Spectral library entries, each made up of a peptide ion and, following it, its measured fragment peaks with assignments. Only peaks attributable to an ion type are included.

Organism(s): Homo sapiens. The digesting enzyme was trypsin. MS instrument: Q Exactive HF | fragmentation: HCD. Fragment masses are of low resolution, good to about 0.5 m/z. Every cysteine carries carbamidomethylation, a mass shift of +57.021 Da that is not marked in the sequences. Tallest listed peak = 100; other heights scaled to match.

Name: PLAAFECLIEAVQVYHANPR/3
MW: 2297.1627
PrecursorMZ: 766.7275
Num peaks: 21
136.16 26 Imm-Y
183.22 53 a2
211.15 37 b2
272.16 23 y2
282.25 24 b3
353.19 22 b4
457.23 26 y4
504.25 100 y13+++
594.27 31 y5
757.35 48 y6
758.43 24 y6 iso1
856.50 28 y7
973.70 15 y16++
984.36 41 y8
985.49 17 y8 iso1
1083.64 35 y9
1154.62 31 y10
1155.75 23 y10 iso1
1283.61 36 y11
1284.72 35 y11 iso1
1396.72 17 y12
Est. probability: 99%

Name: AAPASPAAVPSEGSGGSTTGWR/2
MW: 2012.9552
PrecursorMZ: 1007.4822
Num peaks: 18
159.02 4 Imm-W
175.22 19 y1
240.16 25 b3
311.23 13 b4
344.18 7 y2-NH3
361.15 5 y2
398.37 6 b5
418.25 4 y3
467.32 4 a6
477.27 5 b6-H2O
495.33 9 b6
566.34 4 b7
637.38 4 b8
965.58 12 y10
1278.58 100 y13
1279.61 11 y13 iso1
1377.65 15 y14
1448.72 6 y15
Est. probability: 98%

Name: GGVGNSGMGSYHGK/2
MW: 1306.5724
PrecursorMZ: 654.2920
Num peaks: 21
129.16 38 y1-H2O
147.10 19 y1
204.16 52 y2
214.20 20 b3
271.23 26 b4
323.24 27 y3-H2O
341.31 100 y3
462.25 22 y9++
504.19 31 y4
591.27 30 y5
632.28 24 a8
645.25 25 precursor-H2O++
648.33 77 y6
779.42 27 y7
836.44 85 y8
837.39 23 y8 iso1
923.42 75 y9
924.36 20 y9 iso1
1037.55 21 y10
1094.50 56 y11
1095.57 20 y11 iso1
Est. probability: 99%

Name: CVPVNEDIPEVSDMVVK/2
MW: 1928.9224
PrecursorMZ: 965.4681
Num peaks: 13
147.14 20 y1
232.09 100 a2
246.22 15 y2
260.10 24 b2
357.17 19 b3
476.32 19 y4
591.24 12 y5
678.34 17 y6
777.43 14 y7
1003.52 71 y9
1004.53 30 y9 iso1
1116.57 12 y10
1117.61 10 y10 iso1
Est. probability: 99%